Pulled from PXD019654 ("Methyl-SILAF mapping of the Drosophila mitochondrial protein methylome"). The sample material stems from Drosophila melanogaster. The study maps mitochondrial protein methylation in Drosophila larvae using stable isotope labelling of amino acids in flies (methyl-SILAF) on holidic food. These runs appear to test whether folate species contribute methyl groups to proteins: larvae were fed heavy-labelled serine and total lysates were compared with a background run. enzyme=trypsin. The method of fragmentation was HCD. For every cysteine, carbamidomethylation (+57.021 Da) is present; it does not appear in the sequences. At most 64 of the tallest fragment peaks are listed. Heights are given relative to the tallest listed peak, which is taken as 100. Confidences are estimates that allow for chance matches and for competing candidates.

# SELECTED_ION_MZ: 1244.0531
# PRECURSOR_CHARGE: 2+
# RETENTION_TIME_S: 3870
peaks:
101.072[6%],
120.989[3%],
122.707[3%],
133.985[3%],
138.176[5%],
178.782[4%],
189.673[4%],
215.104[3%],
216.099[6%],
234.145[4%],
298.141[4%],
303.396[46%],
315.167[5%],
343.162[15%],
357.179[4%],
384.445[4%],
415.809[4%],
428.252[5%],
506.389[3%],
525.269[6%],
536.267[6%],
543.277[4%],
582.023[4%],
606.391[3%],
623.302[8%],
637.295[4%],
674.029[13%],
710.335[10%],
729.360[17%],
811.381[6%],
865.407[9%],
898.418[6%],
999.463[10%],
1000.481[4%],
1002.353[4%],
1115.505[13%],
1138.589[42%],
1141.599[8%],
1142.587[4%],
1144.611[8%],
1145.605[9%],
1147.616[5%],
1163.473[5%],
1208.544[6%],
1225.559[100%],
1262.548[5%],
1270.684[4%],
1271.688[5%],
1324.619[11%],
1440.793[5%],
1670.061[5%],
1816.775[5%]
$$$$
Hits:
1. VDQLSESSDSDVPETSTSSSQSSK | 99%
PTMs: none; Molecular formula: C97H159N27O49; Calculated monoisotopic mass: 2486.0780 Da; Intensity explained: 46%; Bond coverage: 12 of 23; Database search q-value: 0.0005; Measured neutral mass: 2486.092 Da
Assignments:
* 101.07 = Q immonium
* 215.10 = b2+
* 216.10 = int. SQ
* 234.15 = y2+
* 315.17 = a3+
* 343.16 = b3+
* 357.18 = int. DQL
* 525.27 = b5-H2O+
* 536.27 = y5+
* 543.28 = b5+
* 623.30 = y6+
* 710.34 = y7+
* 811.38 = y8+
* 898.42 = y9+
* 999.46 = y10+
* 1163.47 = b11+
* 1225.56 = y12+
* 1262.55 = b12+
* 1324.62 = y13+